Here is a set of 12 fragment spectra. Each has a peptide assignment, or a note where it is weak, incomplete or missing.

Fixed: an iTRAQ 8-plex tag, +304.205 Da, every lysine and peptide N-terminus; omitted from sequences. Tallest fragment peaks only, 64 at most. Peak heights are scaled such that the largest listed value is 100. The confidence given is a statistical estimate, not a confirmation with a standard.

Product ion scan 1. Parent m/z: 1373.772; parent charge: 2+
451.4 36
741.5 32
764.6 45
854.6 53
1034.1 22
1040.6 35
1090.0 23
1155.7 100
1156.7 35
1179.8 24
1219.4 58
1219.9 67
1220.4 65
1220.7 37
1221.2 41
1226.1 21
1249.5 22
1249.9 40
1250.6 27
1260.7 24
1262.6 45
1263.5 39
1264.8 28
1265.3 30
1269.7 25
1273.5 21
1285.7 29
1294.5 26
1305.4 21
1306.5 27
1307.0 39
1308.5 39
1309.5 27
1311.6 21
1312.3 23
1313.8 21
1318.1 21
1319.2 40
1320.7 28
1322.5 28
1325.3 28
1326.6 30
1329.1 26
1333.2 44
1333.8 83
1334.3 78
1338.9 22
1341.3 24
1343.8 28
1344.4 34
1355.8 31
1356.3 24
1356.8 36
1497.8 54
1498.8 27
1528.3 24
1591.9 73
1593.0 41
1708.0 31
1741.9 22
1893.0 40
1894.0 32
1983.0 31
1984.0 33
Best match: VISHIWDNNNPFQITLVK (0.99)
Molecular formula: C113[13C]14H200N32[15N]2O33
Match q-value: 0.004
Organism: Mus musculus
Fragment ions: [(451.4, "y1+"), (764.6, "y4+"), (1249.9, "y8+"), (1591.9, "y11+"), (1893.0, "y13+"), (741.5, "b4+"), (854.6, "b5+"), (1040.6, "b6+"), (1155.7, "b7+"), (1269.7, "b8+"), (1497.8, "b10+"), (1741.9, "b12+"), (1983.0, "b14+"), (1156.7, "b7+ 13C"), (1498.8, "b10+ 13C"), (1593.0, "y11+ 13C"), (1894.0, "y13+ 13C"), (1984.0, "b14+ 13C")]

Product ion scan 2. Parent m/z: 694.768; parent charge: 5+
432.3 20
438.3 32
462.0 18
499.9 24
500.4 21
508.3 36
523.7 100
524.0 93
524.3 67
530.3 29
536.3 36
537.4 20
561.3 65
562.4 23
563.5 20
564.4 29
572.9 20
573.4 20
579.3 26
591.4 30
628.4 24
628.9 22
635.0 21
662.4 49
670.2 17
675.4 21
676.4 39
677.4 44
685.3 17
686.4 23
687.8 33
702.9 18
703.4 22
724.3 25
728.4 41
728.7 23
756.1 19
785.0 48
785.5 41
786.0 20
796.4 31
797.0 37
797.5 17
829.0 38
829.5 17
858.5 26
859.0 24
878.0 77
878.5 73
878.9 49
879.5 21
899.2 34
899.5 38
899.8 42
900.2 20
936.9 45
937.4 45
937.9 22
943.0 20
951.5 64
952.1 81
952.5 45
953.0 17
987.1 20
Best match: FNKEQQNAFYEILHLPNLTEEQR (0.99)
Molecular formula: C142[13C]14H241N41[15N]2O46
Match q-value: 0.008
Organism: Staphylococcus aureus
Fragment ions: [(432.3, "y3+"), (561.3, "y4+"), (662.4, "y5+"), (675.4, "y11++"), (796.4, "y13++"), (878.0, "y14++"), (951.5, "y15++"), (987.1, "y16++"), (499.9, "b3++"), (564.4, "b4++"), (628.4, "b5++"), (785.0, "b8++"), (858.5, "b9++"), (829.0, "b15+++"), (562.4, "y4+ 13C")]

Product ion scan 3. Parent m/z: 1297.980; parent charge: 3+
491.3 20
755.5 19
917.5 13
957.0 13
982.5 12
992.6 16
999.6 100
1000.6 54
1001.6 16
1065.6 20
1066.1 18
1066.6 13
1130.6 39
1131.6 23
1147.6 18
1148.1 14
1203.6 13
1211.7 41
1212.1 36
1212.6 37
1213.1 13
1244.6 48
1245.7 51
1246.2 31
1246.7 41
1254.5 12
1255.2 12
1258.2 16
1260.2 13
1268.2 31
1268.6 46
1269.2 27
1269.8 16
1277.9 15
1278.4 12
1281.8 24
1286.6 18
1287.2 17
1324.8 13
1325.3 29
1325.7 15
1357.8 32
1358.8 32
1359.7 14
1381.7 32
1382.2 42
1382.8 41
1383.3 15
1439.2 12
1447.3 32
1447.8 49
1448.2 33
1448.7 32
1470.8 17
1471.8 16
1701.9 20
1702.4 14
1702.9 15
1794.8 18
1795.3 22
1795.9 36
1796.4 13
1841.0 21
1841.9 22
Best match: ADNNFNKEQQNAFYEILNMPNLNEEQR (0.90)
Molecular formula: C154[13C]14H259N47[15N]2O55S
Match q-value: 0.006
Organism: Staphylococcus aureus
Fragment ions: [(999.6, "y8+"), (1130.6, "y9+"), (1244.6, "y10+"), (1357.8, "y11+"), (1470.8, "y12+"), (491.3, "b2+"), (1065.6, "b13++"), (1211.7, "b15++"), (1268.2, "b16++"), (1324.8, "b17++"), (1381.7, "b18++"), (1447.3, "b19++"), (1795.9, "b25++"), (1000.6, "y8+ 13C"), (1131.6, "y9+ 13C"), (1358.8, "y11+ 13C"), (1471.8, "y12+ 13C")]

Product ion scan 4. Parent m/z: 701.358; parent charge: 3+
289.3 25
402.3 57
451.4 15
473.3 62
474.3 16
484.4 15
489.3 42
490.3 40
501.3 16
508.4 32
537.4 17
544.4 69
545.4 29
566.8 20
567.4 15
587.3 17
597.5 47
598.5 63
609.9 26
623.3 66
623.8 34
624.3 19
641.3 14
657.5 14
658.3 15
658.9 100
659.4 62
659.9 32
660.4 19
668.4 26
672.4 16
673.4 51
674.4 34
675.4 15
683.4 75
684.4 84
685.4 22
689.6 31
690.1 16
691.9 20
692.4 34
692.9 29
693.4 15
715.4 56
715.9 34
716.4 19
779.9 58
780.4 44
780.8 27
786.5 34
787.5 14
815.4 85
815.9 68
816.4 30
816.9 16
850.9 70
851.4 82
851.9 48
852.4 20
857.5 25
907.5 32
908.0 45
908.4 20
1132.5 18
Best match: M[+15.9949]YEQEMIAIEAAINR (0.55); else MYEQEM[+15.9949]IAIEAAINR (0.35)
Too few site-determining ions to place the modification firmly.
Organism: Mus musculus
Fragment ions (top candidate): [(289.3, "y2+"), (402.3, "y3+"), (473.3, "y4+"), (544.4, "y5+"), (673.4, "y6+"), (786.5, "y7+"), (857.5, "y8+"), (1132.5, "b6+"), (566.8, "b6++"), (623.3, "b7++"), (658.9, "b8++"), (715.4, "b9++"), (779.9, "b10++"), (815.4, "b11++"), (851.4, "b12++"), (907.5, "b13++"), (587.3, "a2+"), (474.3, "y4+ 13C"), (545.4, "y5+ 13C"), (787.5, "y7+ 13C")]

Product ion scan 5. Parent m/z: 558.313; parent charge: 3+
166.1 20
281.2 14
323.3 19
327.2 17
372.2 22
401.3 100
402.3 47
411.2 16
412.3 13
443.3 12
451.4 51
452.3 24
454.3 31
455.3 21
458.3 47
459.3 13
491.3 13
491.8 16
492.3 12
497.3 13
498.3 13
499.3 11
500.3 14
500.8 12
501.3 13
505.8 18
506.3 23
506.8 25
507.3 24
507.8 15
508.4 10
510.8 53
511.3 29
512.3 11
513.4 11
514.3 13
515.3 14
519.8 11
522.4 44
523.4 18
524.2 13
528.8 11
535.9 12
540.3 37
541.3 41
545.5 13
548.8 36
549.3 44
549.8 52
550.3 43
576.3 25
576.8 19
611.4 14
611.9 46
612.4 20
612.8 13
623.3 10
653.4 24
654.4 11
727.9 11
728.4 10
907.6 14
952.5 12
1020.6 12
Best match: M[+15.9949]PNLMLMAK (0.85); else anything else (0.15)
Molecular formula: C59[13C]14H129N17[15N]2O18S3
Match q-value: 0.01
Organism: Mus musculus
Fragment ions: [(451.4, "y1+"), (522.4, "y2+"), (653.4, "y3+"), (327.2, "y3++"), (505.8, "y6++"), (611.4, "y8++"), (549.3, "b2+"), (907.6, "b5+"), (454.3, "b5++"), (1020.6, "b6+"), (510.8, "b6++"), (576.3, "b7++"), (523.4, "y2+ 13C"), (654.4, "y3+ 13C")]

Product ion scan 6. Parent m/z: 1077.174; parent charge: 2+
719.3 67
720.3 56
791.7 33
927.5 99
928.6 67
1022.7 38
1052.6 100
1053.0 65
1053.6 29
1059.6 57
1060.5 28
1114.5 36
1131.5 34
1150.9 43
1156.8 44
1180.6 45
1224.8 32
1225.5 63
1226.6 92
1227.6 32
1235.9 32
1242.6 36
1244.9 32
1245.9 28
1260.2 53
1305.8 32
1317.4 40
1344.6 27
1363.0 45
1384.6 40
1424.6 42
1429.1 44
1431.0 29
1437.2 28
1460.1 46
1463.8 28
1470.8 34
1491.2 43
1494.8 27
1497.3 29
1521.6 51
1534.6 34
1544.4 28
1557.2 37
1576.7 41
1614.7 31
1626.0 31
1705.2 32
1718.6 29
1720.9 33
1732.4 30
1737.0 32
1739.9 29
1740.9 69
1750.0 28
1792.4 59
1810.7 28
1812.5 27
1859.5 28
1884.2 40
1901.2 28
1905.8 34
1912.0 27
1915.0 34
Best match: LSQYLIQLVQVLK (0.45); else LSQYLLQLVQVLK (0.45)
These differ only by I and L, which have the same mass.
Fragment ions (top candidate): [(791.7, "y4+"), (1244.9, "y8+"), (1022.7, "b6+"), (1150.9, "b7+"), (1363.0, "b9+"), (1491.2, "b10+")]

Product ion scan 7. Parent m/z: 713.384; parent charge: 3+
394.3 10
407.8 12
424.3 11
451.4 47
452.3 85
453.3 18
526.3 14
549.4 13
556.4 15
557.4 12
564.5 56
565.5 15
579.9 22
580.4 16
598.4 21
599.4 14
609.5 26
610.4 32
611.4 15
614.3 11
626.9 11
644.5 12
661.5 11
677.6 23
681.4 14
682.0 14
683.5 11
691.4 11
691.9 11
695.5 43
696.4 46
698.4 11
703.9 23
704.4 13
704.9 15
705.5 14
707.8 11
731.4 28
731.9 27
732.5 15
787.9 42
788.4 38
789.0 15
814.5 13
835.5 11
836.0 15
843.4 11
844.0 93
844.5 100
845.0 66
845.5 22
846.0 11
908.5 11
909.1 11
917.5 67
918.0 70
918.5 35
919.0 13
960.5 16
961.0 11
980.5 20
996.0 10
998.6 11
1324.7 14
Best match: FPAASSDNTEHLIK (0.99)
Molecular formula: C81[13C]14H152N24[15N]2O29
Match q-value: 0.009
Organism: Mus musculus
Fragment ions: [(451.4, "y1+"), (564.5, "y2+"), (677.6, "y3+"), (814.5, "y4+"), (407.8, "y4++"), (579.9, "y7++"), (844.0, "y13++"), (452.3, "b1+"), (549.4, "b2+"), (691.4, "b4+"), (980.5, "b7+"), (598.4, "b9++"), (1324.7, "b10+"), (731.4, "b11++"), (787.9, "b12++"), (424.3, "a1+"), (707.8, "prec-H2O+++"), (453.3, "b1+ 13C"), (565.5, "y2+ 13C")]

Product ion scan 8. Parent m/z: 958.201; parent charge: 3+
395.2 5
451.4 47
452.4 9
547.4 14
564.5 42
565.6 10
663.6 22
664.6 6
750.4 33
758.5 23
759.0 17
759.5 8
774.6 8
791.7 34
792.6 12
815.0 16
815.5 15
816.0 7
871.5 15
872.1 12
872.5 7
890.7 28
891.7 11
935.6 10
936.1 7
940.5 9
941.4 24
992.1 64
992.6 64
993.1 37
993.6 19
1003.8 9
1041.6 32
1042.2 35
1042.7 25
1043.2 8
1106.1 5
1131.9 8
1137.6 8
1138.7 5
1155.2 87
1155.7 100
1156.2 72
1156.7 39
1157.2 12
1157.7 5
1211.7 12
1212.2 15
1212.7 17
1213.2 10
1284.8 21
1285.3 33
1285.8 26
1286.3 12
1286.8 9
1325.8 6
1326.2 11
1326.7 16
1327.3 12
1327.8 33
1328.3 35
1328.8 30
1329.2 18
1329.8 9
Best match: QMSDEELSQYLLQLVQVLK (0.90)
Molecular formula: C114[13C]14H214N30[15N]2O39S
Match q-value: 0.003
Organism: Mus musculus
Fragment ions: [(451.4, "y1+"), (564.5, "y2+"), (663.6, "y3+"), (791.7, "y4+"), (890.7, "y5+"), (1003.8, "y6+"), (1131.9, "y7+"), (1137.6, "b7+"), (758.5, "b10++"), (815.0, "b11++"), (871.5, "b12++"), (935.6, "b13++"), (992.1, "b14++"), (1041.6, "b15++"), (1211.7, "b18++"), (774.6, "y4-NH3+"), (547.4, "b2-NH3+ or y2-NH3+"), (1155.2, "y17++ or b17++"), (452.4, "y1+ 13C"), (565.6, "y2+ 13C"), (664.6, "y3+ 13C"), (792.6, "y4+ 13C"), (891.7, "y5+ 13C"), (1138.7, "b7+ 13C")]

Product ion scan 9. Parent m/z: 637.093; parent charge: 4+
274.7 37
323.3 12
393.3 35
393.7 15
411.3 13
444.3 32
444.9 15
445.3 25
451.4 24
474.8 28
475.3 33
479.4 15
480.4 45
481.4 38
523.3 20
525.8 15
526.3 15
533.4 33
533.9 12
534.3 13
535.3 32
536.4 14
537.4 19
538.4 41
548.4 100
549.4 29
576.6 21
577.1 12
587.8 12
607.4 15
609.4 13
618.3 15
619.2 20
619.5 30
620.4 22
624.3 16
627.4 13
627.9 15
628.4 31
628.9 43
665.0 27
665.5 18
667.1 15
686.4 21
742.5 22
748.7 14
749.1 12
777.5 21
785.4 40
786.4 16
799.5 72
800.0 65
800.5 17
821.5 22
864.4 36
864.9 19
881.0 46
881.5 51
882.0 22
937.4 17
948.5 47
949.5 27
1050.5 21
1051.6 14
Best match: AM[+15.9949]YVYPPNVESSPELPK (0.90)
Molecular formula: C102[13C]14H181N25[15N]2O34S
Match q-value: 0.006
Organism: Mus musculus
Fragment ions: [(451.4, "y1+"), (548.4, "y2+"), (274.7, "y2++"), (444.3, "y5++"), (799.5, "y12++"), (881.0, "y13++"), (523.3, "b2+"), (686.4, "b3+"), (785.4, "b4+"), (948.5, "b5+"), (628.9, "b8++"), (549.4, "y2+ 13C"), (949.5, "b5+ 13C")]

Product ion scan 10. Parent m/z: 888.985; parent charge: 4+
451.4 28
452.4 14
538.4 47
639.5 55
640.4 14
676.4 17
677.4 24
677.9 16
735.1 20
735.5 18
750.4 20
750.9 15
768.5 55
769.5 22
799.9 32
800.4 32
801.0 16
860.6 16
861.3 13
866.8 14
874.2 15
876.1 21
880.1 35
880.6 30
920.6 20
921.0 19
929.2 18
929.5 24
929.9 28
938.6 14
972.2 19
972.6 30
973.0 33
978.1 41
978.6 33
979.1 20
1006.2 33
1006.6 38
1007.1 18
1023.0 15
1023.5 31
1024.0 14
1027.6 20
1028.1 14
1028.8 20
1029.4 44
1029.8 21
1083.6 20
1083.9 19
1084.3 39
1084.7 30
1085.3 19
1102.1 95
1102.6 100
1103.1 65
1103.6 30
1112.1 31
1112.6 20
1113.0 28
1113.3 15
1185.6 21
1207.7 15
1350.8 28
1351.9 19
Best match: YFPDGTVTWQVDGKPLTTGIETSK (0.99)
Molecular formula: C141[13C]21H254N37[15N]3O48
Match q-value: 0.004
Fragment ions: [(451.4, "y1+"), (538.4, "y2+"), (639.5, "y3+"), (768.5, "y4+"), (938.6, "y6+"), (1350.8, "y10+"), (978.1, "y13++"), (1027.6, "y14++"), (1029.4, "y23+++"), (1084.7, "b7+"), (1185.6, "b8+"), (1102.1, "b14++"), (750.4, "y4-H2O+ or b10++"), (920.6, "y12++ or y6-H2O+"), (640.4, "y3+ 13C"), (769.5, "y4+ 13C"), (1351.9, "y10+ 13C")]

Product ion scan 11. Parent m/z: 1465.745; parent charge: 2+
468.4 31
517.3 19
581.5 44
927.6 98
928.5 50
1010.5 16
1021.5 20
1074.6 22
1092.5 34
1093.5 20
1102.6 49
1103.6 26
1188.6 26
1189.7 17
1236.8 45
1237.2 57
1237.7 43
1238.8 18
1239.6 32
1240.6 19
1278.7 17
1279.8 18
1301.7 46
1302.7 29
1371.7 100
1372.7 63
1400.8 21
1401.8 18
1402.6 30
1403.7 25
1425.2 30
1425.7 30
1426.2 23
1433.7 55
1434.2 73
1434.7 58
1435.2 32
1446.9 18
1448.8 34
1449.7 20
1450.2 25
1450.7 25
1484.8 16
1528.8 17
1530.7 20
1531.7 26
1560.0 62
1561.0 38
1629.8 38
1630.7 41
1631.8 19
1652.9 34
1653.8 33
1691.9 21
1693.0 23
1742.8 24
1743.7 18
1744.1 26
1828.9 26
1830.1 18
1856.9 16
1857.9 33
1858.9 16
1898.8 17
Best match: YIPGANLGTSPALPGDEAAGAADLDNR (0.90)
Molecular formula: C119[13C]7H200N35[15N]O44
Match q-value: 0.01
Organism: Mus musculus
Fragment ions: [(517.3, "y4+"), (1102.6, "y11+"), (1371.7, "y14+"), (1484.8, "y15+"), (1652.9, "y17+"), (468.4, "b1+"), (581.5, "b2+"), (1278.7, "b10+"), (1446.9, "b12+"), (1560.0, "b13+"), (1828.9, "b16+"), (1103.6, "y11+ 13C"), (1372.7, "y14+ 13C"), (1561.0, "b13+ 13C"), (1653.8, "y17+ 13C"), (1830.1, "b16+ 13C")]

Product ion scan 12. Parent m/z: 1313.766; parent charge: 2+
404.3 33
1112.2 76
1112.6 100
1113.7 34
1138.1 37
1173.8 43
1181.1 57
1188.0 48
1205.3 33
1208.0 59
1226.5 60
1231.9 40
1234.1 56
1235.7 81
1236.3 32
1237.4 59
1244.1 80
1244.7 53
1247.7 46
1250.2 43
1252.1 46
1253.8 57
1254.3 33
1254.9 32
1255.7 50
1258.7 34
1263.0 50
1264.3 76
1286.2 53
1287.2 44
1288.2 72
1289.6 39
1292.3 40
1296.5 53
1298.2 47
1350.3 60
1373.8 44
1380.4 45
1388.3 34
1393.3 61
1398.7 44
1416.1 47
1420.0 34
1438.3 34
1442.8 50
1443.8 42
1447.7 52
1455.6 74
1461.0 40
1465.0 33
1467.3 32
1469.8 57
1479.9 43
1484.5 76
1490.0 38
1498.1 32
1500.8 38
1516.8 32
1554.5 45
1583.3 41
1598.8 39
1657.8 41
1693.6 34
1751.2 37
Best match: VPFILTYDFIHVIQQGK (0.90)
Molecular formula: C112[13C]14H196N28[15N]2O30
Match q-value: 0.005
Organism: Mus musculus
Fragment ions: [(1373.8, "y9+"), (1112.2, "y16++"), (404.3, "b1+"), (1253.8, "b8+")]

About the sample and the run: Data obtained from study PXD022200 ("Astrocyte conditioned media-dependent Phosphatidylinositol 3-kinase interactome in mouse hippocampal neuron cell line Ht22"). The sample analysed here came from Mus musculus. Sample details: strain: Ht22; material: cells; extract: PI3K p85 immunoprecipitate; mixed channels: astrocyte conditioned media x3, cell-free media x3, blocking-peptide negative control. Proteins were digested with trypsin. The fragmentation method was CID, and the measurements were made on Orbitrap Fusion. Expect fragment mass errors of up to 0.5 m/z.